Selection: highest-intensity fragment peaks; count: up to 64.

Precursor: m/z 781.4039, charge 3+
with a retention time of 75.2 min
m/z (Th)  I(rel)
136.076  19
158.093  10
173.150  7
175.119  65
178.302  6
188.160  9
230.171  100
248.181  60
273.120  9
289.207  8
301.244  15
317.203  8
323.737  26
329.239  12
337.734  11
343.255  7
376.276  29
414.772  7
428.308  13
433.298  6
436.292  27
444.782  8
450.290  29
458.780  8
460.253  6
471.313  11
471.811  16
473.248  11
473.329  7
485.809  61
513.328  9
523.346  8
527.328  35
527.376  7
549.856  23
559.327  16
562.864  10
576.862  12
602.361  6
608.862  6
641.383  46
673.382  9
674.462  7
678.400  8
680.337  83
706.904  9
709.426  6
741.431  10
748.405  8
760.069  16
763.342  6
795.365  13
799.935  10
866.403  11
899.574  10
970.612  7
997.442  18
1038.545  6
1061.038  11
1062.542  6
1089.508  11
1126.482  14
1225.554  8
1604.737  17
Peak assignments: intact tag (230.171); y6 (680.337); y1 (175.119); b6²⁺ (485.809); b5²⁺ (450.290); imm(Y) (136.076); y9 (997.442); y16-CH4SO (1604.737); parent-CH4SO³⁺ (760.069); b7²⁺ (559.327); y10 (1126.482); y7 (795.365); b2²⁺ (337.734); y8 (866.403); y1-NH3 (158.093); b5 (899.574); b9²⁺ (673.382); y2-NH3 (273.120); b1 (317.203); a1 (289.207); y11 (1225.554); b4²⁺ (414.772); b2 (674.462); b6 (970.612); y4 (460.253); b8²⁺ (608.862)
Sequences that fit: {"(tmt)-SK(tmt)PGAAM(ox)VEMADGYAVDR": 0.99}
Elemental formula: C94[13C]8H166N24[15N]2O32S2 | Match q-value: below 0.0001 | Protein: Heterogeneous nuclear ribonucleoprotein L (Hnrnpl, Q8R081) | Protein's organism: Mus musculus | Measured neutral mass: 2341.190 Da

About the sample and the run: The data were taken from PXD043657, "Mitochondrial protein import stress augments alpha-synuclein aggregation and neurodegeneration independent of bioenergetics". The biological material was derived from Mus musculus. Experimental condition: material: spinal cord, Triton X-100 insoluble fraction; extract: 0.5% Triton X-100 insoluble fraction. Digestion was done with trypsin. Analysis was carried out on Orbitrap Fusion Lumos.